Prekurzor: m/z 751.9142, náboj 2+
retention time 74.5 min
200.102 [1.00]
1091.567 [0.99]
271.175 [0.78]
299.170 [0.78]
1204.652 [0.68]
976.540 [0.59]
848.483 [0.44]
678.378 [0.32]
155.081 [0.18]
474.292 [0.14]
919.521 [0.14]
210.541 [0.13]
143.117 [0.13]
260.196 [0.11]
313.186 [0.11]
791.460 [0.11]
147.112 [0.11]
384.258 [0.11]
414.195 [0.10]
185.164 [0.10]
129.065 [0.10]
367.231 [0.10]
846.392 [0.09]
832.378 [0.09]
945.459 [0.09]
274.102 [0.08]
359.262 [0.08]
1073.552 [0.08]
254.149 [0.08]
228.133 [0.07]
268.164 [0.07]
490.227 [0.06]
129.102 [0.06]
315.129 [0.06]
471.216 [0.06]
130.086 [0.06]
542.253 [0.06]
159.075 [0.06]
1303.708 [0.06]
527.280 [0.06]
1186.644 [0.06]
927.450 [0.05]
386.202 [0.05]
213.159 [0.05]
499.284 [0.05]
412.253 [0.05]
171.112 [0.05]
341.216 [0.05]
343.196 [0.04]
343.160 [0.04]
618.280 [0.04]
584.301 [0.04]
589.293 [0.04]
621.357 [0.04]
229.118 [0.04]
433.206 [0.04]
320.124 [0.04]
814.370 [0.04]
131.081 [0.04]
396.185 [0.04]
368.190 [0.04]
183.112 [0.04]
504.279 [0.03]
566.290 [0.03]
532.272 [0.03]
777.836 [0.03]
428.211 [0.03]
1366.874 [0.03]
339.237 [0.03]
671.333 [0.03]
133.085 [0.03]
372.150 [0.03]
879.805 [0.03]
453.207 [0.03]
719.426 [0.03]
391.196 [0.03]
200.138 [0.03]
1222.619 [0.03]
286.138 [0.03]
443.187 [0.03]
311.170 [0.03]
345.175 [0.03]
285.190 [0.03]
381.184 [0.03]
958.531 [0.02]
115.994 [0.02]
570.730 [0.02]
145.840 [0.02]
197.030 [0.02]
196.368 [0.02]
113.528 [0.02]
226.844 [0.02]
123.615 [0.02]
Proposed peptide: AGAVIDGAGLGFDVLK 0.99
Mods: none; Elemental formula: C68H111N17O21; Calculated monoisotopic mass: 1501.8140 Da; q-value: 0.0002; Neutral mass: 1501.814 Da; Specificity: one end was not made by the enzyme
Peak assignments: 129.065: b2, 129.102: y1-H2O, 130.086: y1-NH3, 143.117: AV-CO internal, 147.112: y1, 171.112: AV internal, 185.164: VI-CO internal, 200.102: b3, 213.159: VI internal, 228.133: GAV internal, 229.118: ID internal, 260.196: y2, 271.175: a4, 286.138: IDG internal, 299.170: b4, 320.124: GFD internal, 341.216: GAVI internal, 359.262: y3, 384.258: a5, 412.253: b5, 433.206: LGFD internal, 474.292: y4, 499.284: a6, 527.280: b6, 566.290: b7-H2O, 584.301: b7, 621.357: y5, 678.378: y6, 791.460: y7, 848.483: y8, 919.521: y9, 958.531: y10-H2O, 976.540: y10, 1073.552: y11-H2O, 1091.567: y11, 1186.644: y12-H2O, 1204.652: y12, 1303.708: y13

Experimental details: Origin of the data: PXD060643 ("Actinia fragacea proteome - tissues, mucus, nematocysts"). The sample analysed here came from Actinia fragacea. Digestion enzyme: trypsin. Note that the instrument was Q Exactive HF.